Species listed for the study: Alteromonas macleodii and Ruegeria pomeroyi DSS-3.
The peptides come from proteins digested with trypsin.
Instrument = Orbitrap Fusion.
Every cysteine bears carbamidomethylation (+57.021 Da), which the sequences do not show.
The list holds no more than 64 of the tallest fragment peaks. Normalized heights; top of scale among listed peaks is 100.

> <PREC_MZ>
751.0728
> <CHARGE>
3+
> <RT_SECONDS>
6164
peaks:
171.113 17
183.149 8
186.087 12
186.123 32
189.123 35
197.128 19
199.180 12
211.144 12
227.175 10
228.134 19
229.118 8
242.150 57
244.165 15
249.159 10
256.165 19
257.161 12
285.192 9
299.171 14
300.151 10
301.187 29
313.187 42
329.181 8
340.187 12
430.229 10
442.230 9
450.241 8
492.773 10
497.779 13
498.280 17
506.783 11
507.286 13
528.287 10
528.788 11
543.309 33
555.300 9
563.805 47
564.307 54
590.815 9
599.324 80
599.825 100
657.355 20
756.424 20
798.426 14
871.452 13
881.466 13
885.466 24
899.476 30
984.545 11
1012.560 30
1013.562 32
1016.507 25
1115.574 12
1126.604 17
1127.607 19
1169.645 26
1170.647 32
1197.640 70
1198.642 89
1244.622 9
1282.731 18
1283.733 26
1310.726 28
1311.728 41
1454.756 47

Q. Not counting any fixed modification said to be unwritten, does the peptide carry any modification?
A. Modifications to report: none.

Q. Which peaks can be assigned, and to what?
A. 244.165 y2; 301.187 y3; 430.229 y4; 543.309 y5; 657.355 y6; 329.181 y6 2+; 756.424 y7; 885.466 y8; 1016.507 y9; 1115.574 y10; 1244.622 y11; 1454.756 y13; 242.150 b3; 313.187 b4; 285.192 a4; 257.161 int AGK; 340.187 int PLE

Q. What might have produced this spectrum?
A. AAVAVEAGKPLEVMEVNLEGPK
Match confidence: 99%
Probably co-isolated: AAIMRPSATLNAIIG, 2+, precursor 749.92. Ions: 189.123 y2; 256.165 b3; 798.426 b8; 899.476 b9; 1012.560 b10; 1126.604 b11; 1197.640 b12; 1310.726 b13